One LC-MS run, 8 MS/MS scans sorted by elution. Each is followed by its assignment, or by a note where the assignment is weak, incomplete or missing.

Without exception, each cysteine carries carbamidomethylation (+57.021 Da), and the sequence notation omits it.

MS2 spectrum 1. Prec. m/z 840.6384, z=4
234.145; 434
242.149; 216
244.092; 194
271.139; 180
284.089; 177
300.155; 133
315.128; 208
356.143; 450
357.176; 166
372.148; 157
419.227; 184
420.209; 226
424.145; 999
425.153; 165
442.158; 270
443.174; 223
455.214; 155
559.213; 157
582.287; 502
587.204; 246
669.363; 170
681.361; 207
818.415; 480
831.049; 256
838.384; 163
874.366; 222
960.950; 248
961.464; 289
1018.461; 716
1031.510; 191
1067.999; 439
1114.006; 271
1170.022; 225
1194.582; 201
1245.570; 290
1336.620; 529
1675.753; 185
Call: QGDGTYAAQIQLADHN[+0.9840]GETGHYNVHVYGQSK, 85%
Formula: C144H211N43O51; Explained intensity: 36%; Order not shown by the fragments: Q1-Q11, L12-N16, G17-H21, N23-V24, G28-Q29, S30-K31
Peak labels:
234.145; 434 y2
242.149; 216 ?
244.092; 194 ?
271.139; 180 internal AAQ
284.089; 177 b3-17
300.155; 133 internal LAD
315.128; 208 ?
356.143; 450 ?
357.176; 166 ?
372.148; 157 ?
419.227; 184 y4
420.209; 226 ?
424.145; 999 ?
425.153; 165 ?
442.158; 270 b5-17
443.174; 223 ?
455.214; 155 ?
559.213; 157 ?
582.287; 502 y5
587.204; 246 ?
669.363; 170 ?
681.361; 207 y6
818.415; 480 y7
831.049; 256 ?
838.384; 163 y15^2+
874.366; 222 b9-18
960.950; 248 ?
961.464; 289 ?
1018.461; 716 ?
1031.510; 191 y9
1067.999; 439 ?
1114.006; 271 y20^2+
1170.022; 225 ?
1194.582; 201 y10
1245.570; 290 ?
1336.620; 529 ?
1675.753; 185 y15

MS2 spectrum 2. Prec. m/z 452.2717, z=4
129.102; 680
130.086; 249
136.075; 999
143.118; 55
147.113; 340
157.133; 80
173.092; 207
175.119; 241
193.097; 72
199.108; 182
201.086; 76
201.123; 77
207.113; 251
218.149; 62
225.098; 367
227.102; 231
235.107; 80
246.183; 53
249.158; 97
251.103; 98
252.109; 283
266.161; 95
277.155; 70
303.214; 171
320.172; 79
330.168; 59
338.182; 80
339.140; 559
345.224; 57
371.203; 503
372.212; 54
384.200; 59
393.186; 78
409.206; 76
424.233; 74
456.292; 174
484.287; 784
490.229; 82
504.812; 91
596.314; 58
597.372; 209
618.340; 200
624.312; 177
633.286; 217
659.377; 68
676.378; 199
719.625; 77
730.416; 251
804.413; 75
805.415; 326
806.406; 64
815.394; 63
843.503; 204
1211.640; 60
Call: VRDIIAEGLDVHKLVK with an M+1 precursor, 90%
Formula: C81H141N23O23; Explained intensity: 30%; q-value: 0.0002; From protein: Oligopeptide transport ATP-binding protein OppF (oppF, P72479); Species: Streptococcus mutans; Order not shown by the fragments: V1-D3, A6-E7, G8-L14
Peak labels:
129.102; 680 y1-18
130.086; 249 y1-17
136.075; 999 ?
143.118; 55 ?
147.113; 340 y1
157.133; 80 ?
173.092; 207 ?
175.119; 241 ?
193.097; 72 ?
199.108; 182 ?
201.086; 76 ?
201.123; 77 ?
207.113; 251 ?
218.149; 62 ?
225.098; 367 ?
227.102; 231 ?
235.107; 80 ?
246.183; 53 y2
249.158; 97 ?
251.103; 98 ?
252.109; 283 ?
266.161; 95 ?
277.155; 70 ?
303.214; 171 ?
320.172; 79 ?
330.168; 59 ?
338.182; 80 ?
339.140; 559 ?
345.224; 57 ?
371.203; 503 b3
372.212; 54 ?
384.200; 59 ?
393.186; 78 ?
409.206; 76 ?
424.233; 74 ?
456.292; 174 a4
484.287; 784 b4
490.229; 82 ?
504.812; 91 y9^2+
596.314; 58 ?
597.372; 209 b5
618.340; 200 ?
624.312; 177 ?
633.286; 217 ?
659.377; 68 ?
676.378; 199 ?
719.625; 77 ?
730.416; 251 ?
804.413; 75 ?
805.415; 326 ?
806.406; 64 ?
815.394; 63 ?
843.503; 204 ?
1211.640; 60 ?

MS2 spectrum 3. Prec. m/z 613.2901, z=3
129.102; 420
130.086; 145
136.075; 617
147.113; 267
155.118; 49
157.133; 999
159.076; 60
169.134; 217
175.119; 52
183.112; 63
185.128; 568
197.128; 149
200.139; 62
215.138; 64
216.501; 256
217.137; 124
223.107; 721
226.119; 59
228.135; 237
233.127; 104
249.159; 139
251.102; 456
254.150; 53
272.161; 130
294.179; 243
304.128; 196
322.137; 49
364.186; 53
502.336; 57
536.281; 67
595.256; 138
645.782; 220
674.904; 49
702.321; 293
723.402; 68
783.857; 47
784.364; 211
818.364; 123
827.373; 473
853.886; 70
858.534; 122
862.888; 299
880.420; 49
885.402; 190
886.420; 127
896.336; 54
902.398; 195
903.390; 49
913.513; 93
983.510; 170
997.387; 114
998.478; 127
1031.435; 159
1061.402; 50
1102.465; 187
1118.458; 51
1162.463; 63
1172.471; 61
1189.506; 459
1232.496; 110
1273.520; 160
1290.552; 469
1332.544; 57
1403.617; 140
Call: LASYLTSAESQENQFK with a sodium ion in place of a proton (+21.982 Da); the site is not settled, 90%
From protein: Maltose/maltodextrin ABC transporter, sugar-binding protein MalX (malX, Q8DT28); Species: Streptococcus mutans
Peak labels:
129.102; 420 y1-18
130.086; 145 y1-17
136.075; 617 imm. Y
147.113; 267 y1
155.118; 49 ?
157.133; 999 a2
159.076; 60 internal AS
169.134; 217 ?
175.119; 52 ?
183.112; 63 ?
185.128; 568 b2
197.128; 149 internal LT-18
200.139; 62 ?
215.138; 64 internal LT
216.501; 256 ?
217.137; 124 ?
223.107; 721 internal SY-28
226.119; 59 ?
228.135; 237 ?
233.127; 104 ?
249.159; 139 ?
251.102; 456 internal SY
254.150; 53 b3-18
272.161; 130 b3
294.179; 243 y2
304.128; 196 internal ASY-18
322.137; 49 internal ASY
364.186; 53 internal SYL
502.336; 57 ?
536.281; 67 y4
595.256; 138 y10^2+
645.782; 220 y11^2+
674.904; 49 ?
702.321; 293 y12^2+
723.402; 68 ?
783.857; 47 y13^2+
784.364; 211 ?
818.364; 123 y14-18^2+
827.373; 473 y14^2+
853.886; 70 y15-18^2+
858.534; 122 ?
862.888; 299 y15^2+
880.420; 49 ?
885.402; 190 ?
886.420; 127 ?
896.336; 54 ?
902.398; 195 y7
903.390; 49 ?
913.513; 93 ?
983.510; 170 ?
997.387; 114 ?
998.478; 127 ?
1031.435; 159 y8
1061.402; 50 ?
1102.465; 187 y9
1118.458; 51 ?
1162.463; 63 ?
1172.471; 61 y10-17
1189.506; 459 y10
1232.496; 110 ?
1273.520; 160 y11-17
1290.552; 469 y11
1332.544; 57 ?
1403.617; 140 y12

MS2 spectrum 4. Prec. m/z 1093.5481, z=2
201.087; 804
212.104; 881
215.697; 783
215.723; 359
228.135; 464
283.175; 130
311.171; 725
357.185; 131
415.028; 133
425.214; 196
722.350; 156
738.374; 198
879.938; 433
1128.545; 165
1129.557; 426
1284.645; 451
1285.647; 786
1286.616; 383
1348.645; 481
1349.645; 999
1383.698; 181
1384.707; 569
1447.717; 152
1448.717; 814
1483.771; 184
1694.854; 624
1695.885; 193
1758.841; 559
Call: AEINPNVVGYSFTM[+15.9949]EEIKK with an M+1 precursor, 50% or AEINPN[+0.9840]VVGYSFTM[+15.9949]EEIKK, 5%
Peak labels for the leading candidate:
201.087; 804 b2
212.104; 881 ?
215.697; 783 ?
215.723; 359 ?
228.135; 464 ?
283.175; 130 ?
311.171; 725 ?
357.185; 131 ?
415.028; 133 ?
425.214; 196 ?
722.350; 156 ?
738.374; 198 b7
879.938; 433 ?
1128.545; 165 y9
1129.557; 426 y9 M+1
1284.645; 451 y11-64
1285.647; 786 y11-64 M+1
1286.616; 383 ?
1348.645; 481 y11
1349.645; 999 y11 M+1
1383.698; 181 ?
1384.707; 569 ?
1447.717; 152 y12
1448.717; 814 y12 M+1
1483.771; 184 ?
1694.854; 624 ?
1695.885; 193 ?
1758.841; 559 ?

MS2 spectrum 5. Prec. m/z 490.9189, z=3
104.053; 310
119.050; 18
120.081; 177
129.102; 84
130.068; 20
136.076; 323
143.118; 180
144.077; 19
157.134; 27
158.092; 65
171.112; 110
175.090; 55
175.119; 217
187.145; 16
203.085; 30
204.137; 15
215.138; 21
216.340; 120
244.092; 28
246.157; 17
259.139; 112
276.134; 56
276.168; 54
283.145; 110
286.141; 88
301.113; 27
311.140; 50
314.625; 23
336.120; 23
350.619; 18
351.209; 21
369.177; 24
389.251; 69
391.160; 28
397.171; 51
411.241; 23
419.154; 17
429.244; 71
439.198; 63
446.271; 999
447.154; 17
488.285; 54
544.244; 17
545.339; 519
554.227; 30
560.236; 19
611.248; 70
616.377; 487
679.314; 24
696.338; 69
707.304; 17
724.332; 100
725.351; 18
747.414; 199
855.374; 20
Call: YFQN[+0.9840]GIMAVGLTR, 98%
Formula: C66H103N17O19S; Explained intensity: 88%; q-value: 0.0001; From protein: Glucosyltransferase-SI (gtfC, P13470); Species: Streptococcus mutans; Order not shown by the fragments: Y1-F2
Peak labels:
104.053; 310 imm. M
119.050; 18 ?
120.081; 177 imm. F
129.102; 84 ?
130.068; 20 ?
136.076; 323 imm. Y
143.118; 180 internal GI-28
144.077; 19 ?
157.134; 27 ?
158.092; 65 y1-17
171.112; 110 internal GI
175.090; 55 internal MA-28
175.119; 217 y1
187.145; 16 internal LT-28
203.085; 30 internal MA
204.137; 15 ?
215.138; 21 internal LT
216.340; 120 ?
244.092; 28 internal QN[+0.9840]
246.157; 17 ?
259.139; 112 y2-17
276.134; 56 internal FQ
276.168; 54 y2
283.145; 110 a2
286.141; 88 internal N[+0.9840]GI
301.113; 27 internal QN[+0.9840]G
311.140; 50 b2
314.625; 23 ?
336.120; 23 ?
350.619; 18 ?
351.209; 21 ?
369.177; 24 ?
389.251; 69 y3
391.160; 28 internal FQN[+0.9840]
397.171; 51 ?
411.241; 23 ?
419.154; 17 ?
429.244; 71 y4-17
439.198; 63 b3
446.271; 999 y4
447.154; 17 ?
488.285; 54 ?
544.244; 17 ?
545.339; 519 y5
554.227; 30 b4
560.236; 19 ?
611.248; 70 b5
616.377; 487 y6
679.314; 24 ?
696.338; 69 a6
707.304; 17 b6-17
724.332; 100 b6
725.351; 18 ?
747.414; 199 y7
855.374; 20 b7

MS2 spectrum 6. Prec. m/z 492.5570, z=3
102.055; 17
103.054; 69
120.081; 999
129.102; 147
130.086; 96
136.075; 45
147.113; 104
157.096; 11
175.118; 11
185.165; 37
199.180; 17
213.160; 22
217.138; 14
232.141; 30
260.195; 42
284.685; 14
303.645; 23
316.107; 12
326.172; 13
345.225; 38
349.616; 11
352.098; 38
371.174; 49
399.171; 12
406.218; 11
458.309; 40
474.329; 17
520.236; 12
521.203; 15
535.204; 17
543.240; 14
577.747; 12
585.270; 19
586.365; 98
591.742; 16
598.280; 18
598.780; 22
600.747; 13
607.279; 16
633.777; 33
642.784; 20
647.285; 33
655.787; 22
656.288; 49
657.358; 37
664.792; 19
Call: FDGTEDAVETIIK plus a calcium ion in place of two protons (+37.947 Da), site not determined, 90%
From protein: Enolase (eno, Q8DTS9); Species: Streptococcus mutans
Peak labels:
102.055; 17 imm. E
103.054; 69 ?
120.081; 999 imm. F
129.102; 147 y1-18
130.086; 96 y1-17
136.075; 45 ?
147.113; 104 y1
157.096; 11 ?
175.118; 11 ?
185.165; 37 ?
199.180; 17 ?
213.160; 22 ?
217.138; 14 ?
232.141; 30 ?
260.195; 42 y2
284.685; 14 ?
303.645; 23 ?
316.107; 12 ?
326.172; 13 ?
345.225; 38 ?
349.616; 11 ?
352.098; 38 ?
371.174; 49 ?
399.171; 12 ?
406.218; 11 y7^2+
458.309; 40 ?
474.329; 17 y4
520.236; 12 ?
521.203; 15 ?
535.204; 17 ?
543.240; 14 ?
577.747; 12 ?
585.270; 19 ?
586.365; 98 ?
591.742; 16 ?
598.280; 18 y11-18^2+
598.780; 22 y11-17^2+
600.747; 13 ?
607.279; 16 y11^2+
633.777; 33 ?
642.784; 20 ?
647.285; 33 ?
655.787; 22 y12-18^2+
656.288; 49 y12-17^2+
657.358; 37 ?
664.792; 19 y12^2+

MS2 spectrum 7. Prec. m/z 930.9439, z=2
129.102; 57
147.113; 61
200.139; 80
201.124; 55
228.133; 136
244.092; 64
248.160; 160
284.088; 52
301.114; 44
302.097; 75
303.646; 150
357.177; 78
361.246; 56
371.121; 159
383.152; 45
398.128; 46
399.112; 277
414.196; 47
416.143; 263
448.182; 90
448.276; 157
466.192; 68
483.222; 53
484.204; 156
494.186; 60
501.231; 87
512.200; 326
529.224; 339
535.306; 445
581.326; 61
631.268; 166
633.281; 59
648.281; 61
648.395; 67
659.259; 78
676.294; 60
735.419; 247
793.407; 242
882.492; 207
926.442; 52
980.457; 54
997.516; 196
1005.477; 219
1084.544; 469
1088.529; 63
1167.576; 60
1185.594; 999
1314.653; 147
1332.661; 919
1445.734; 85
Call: N[+0.9840]GENLFTSDFSISSITK, 90% or NGEN[+0.9840]LFTSDFSISSITK, 5%
Formula: C81H125N19O31; Explained intensity: 79%; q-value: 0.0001; From protein: Signal peptidase I (lepB, Q8DTX9); Species: Streptococcus mutans; Order not shown by the fragments: N1-E3
Peak labels for the leading candidate:
129.102; 57 y1-18
147.113; 61 y1
200.139; 80 internal NL-28
201.124; 55 internal SI
228.133; 136 internal NL
244.092; 64 internal EN
248.160; 160 y2
284.088; 52 b3-18
301.114; 44 internal GEN
302.097; 75 b3
303.646; 150 ?
357.177; 78 internal ENL
361.246; 56 y3
371.121; 159 ?
383.152; 45 ?
398.128; 46 b4-18
399.112; 277 b4-17
414.196; 47 internal GENL
416.143; 263 b4
448.182; 90 ?
448.276; 157 y4
466.192; 68 ?
483.222; 53 ?
484.204; 156 ?
494.186; 60 ?
501.231; 87 a5
512.200; 326 b5-17
529.224; 339 b5
535.306; 445 y5
581.326; 61 ?
631.268; 166 ?
633.281; 59 ?
648.281; 61 ?
648.395; 67 y6
659.259; 78 b6-17
676.294; 60 b6
735.419; 247 y7
793.407; 242 ?
882.492; 207 y8
926.442; 52 ?
980.457; 54 ?
997.516; 196 y9
1005.477; 219 ?
1084.544; 469 y10
1088.529; 63 ?
1167.576; 60 y11-18
1185.594; 999 y11
1314.653; 147 y12-18
1332.661; 919 y12
1445.734; 85 y13

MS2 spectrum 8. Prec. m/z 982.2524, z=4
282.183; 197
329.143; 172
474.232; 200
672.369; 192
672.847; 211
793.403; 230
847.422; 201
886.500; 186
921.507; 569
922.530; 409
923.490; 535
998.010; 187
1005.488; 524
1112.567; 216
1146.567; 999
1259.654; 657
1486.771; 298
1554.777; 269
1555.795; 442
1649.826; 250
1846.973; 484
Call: IKDMIATIENFAQEQAEFPVYNILGEIHTYGELK with an M+1 precursor, 55%
Peak labels:
282.183; 197 ?
329.143; 172 internal AQE
474.232; 200 internal PVYN
672.369; 192 b6
672.847; 211 ?
793.403; 230 ?
847.422; 201 y7
886.500; 186 b8
921.507; 569 ?
922.530; 409 ?
923.490; 535 y16^2+
998.010; 187 ?
1005.488; 524 ?
1112.567; 216 b10-17
1146.567; 999 y10
1259.654; 657 y11
1486.771; 298 y13
1554.777; 269 ?
1555.795; 442 ?
1649.826; 250 y14
1846.973; 484 ?

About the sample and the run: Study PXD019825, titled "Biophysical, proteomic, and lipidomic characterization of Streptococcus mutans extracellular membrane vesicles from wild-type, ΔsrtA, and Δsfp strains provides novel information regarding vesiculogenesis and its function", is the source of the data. The sample comes from Streptococcus mutans serotype C. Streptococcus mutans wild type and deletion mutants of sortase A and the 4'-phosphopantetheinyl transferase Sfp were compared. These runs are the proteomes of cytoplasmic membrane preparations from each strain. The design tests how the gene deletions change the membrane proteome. Conditions of this sample: material: cytoplasmic membrane; medium: Terleckyj defined medium; genotype: srtA deletion. Protease used: trypsin. Measured on Q Exactive HF.